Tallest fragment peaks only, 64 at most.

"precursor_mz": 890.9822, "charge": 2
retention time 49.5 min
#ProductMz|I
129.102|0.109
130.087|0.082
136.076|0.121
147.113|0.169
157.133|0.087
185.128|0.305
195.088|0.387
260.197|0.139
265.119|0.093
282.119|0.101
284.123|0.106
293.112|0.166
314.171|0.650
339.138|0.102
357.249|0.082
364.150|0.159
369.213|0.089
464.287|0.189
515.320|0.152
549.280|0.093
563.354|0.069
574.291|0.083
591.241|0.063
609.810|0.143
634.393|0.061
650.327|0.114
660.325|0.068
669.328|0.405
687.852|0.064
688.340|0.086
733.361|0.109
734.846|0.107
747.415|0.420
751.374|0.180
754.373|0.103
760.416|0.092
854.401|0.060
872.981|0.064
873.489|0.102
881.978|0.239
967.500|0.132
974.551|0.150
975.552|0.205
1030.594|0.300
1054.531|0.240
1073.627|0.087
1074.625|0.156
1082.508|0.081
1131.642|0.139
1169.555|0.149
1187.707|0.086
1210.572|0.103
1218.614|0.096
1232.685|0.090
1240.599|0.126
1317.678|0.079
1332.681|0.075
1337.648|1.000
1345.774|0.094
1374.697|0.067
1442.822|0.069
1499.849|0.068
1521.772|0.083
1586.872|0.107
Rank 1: HGSGPLTTPGIEAVGFIK (99%)
Modified residues: none
Calculated monoisotopic mass: 1779.9519 Da
Backbone bonds with an ion: 13 of 17
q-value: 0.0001
Protein: Glucose-methanol-choline oxidoreductase N-terminal domain-containing protein (PSYICH_LOCUS8790, A0A9P0GFY0)
Position in protein: 384-401
Species: Psylliodes chrysocephalus
Order taken from the database: H1-G2, P9-E12
What each peak is: 129.102 is y1-H2O, 130.087 is y1-NH3, 147.113 is y1, 195.088 is b2, 260.197 is y2, 282.119 is b3, 314.171 is internal IEA, 339.138 is b4, 369.213 is internal GPLT, 464.287 is y4, 549.280 is b6, 563.354 is y5, 574.291 is b12++, 609.810 is b13++, 634.393 is y6, 650.327 is b7, 687.852 is b15++, 733.361 is b8-H2O, 751.374 is b8, 881.978 is prec-H2O++, 1030.594 is y10, 1131.642 is y11, 1218.614 is b13, 1232.685 is y12, 1317.678 is b14, 1345.774 is y13, 1374.697 is b15, 1442.822 is y14, 1499.849 is y15, 1521.772 is b16, 1586.872 is y16

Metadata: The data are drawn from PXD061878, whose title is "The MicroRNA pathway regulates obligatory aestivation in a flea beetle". The analysed material came from Psylliodes chrysocephalus. Sample conditions: material: whole body, adult females (pool of 4). Peptides were produced with trypsin as the protease. MS/MS on Q Exactive, fragmentation by HCD.